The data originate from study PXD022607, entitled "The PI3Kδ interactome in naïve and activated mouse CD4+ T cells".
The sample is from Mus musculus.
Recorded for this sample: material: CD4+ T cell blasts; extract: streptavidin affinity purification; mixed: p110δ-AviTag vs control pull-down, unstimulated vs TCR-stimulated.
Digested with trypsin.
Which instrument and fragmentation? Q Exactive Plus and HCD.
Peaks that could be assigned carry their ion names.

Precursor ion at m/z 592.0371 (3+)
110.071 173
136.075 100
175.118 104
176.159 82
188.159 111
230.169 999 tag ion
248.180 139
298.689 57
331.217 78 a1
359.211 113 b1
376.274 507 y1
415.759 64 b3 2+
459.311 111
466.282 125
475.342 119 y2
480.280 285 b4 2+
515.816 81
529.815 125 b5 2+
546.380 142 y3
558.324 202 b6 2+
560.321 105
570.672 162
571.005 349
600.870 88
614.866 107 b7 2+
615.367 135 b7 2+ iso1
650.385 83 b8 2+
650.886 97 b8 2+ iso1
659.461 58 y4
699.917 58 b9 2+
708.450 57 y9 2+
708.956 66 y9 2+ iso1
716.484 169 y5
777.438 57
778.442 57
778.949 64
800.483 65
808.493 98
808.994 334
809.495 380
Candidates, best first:
- (tmt)-ENK(tmt)EVGLAVK(tmt)	0.99
Calculated mass: 1773.0969 Da
Precursor mass error: -4.2 ppm
Bond coverage: 8 of 9
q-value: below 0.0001